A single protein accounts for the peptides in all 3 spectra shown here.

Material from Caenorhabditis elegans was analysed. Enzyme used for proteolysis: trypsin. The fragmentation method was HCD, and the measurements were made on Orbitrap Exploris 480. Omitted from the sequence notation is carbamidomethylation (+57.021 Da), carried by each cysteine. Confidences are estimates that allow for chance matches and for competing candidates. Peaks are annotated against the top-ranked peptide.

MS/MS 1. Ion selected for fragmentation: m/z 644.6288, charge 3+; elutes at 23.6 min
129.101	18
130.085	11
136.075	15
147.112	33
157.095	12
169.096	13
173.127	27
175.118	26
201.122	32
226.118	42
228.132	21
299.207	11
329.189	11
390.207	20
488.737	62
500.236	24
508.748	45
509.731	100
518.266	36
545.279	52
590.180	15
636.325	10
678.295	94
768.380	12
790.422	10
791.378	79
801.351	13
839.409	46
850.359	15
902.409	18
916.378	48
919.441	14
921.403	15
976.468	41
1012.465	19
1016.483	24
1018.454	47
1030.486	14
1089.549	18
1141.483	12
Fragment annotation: y1 = 175.118, y3 = 390.207, y4 = 518.266, y5 = 678.295, y6 = 791.378, y7 = 919.441, y8 = 1016.483, y8 2+ = 508.748, b2 = 157.095, b3 = 228.132, b8 = 801.351, b9 = 916.378, b11 = 1141.483, y7-NH3 = 902.409, y8-NH3 2+ = 500.236, a2 = 129.101, int(PQ) = 226.118
Sequence: VGAVNCAEDPQLCQSQR
Confidence: 0.99

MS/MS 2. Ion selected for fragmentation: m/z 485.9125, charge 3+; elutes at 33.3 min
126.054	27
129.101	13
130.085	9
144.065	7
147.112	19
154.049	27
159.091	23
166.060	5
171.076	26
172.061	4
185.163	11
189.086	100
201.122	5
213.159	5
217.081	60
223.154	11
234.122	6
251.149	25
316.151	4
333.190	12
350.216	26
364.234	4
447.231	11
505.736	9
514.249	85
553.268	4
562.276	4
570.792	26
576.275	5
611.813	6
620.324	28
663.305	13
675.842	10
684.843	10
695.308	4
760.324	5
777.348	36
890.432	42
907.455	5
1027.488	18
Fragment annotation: y1 = 147.112, y2 = 333.190, y3 = 447.231, y4 = 576.275, y5 = 663.305, y6 = 777.348, y7 = 890.432, y8 = 1027.488, y8 2+ = 514.249, y9 2+ = 570.792, y10 2+ = 620.324, y11 2+ = 684.843, b2 = 217.081, b3 = 316.151, y1-H2O = 129.101, y1-NH3 = 130.085, y6-NH3 = 760.324, y8-NH3 2+ = 505.736, y10-NH3 2+ = 611.813, y11-H2O 2+ = 675.842, b10-H2O 2+ = 553.268, a2 = 189.086, int(VL-CO) = 185.163, int(VL) = 213.159, int(LH-CO) = 223.154, int(LH) = 251.149, int(VLH) = 350.216, int(LHL) = 364.234, immonium W = 159.091
Sequence: SEVLHLNSENWK
Confidence: 0.99

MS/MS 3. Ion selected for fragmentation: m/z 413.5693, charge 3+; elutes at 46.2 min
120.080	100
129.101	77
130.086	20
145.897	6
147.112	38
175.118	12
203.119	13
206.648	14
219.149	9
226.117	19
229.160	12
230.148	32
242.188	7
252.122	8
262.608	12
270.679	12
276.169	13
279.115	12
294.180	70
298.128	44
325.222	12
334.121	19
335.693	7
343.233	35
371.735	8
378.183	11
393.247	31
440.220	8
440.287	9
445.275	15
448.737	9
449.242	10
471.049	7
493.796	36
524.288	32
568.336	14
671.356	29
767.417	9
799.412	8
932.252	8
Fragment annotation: y1 = 147.112, y2 = 294.180, y3 = 393.247, y4 = 524.288, y5 = 671.356, y6 = 799.412, y7 2+ = 448.737, b2 = 230.148, b3 = 343.233, b4 = 440.287, b5 = 568.336, y1-H2O = 129.101, y1-NH3 = 130.086, y2-H2O = 276.169, y7-NH3 2+ = 440.220, b3-H2O = 325.222, int(PQ) = 226.117, int(FM) = 279.115, int(FMV) = 378.183, immonium F = 120.080, y7 2+ 13C = 449.242
Sequence: TKLPQFMVFK
Confidence: 0.99

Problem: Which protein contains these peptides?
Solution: DnaJ homolog subfamily C member 10 (dnj-27, Q9XWE1).

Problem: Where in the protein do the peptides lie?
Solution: VGAVNCAEDPQLCQSQR (169-185), SEVLHLNSENWK (220-231), TKLPQFMVFK (401-410).

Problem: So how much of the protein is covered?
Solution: 5% (39 of 788 residues).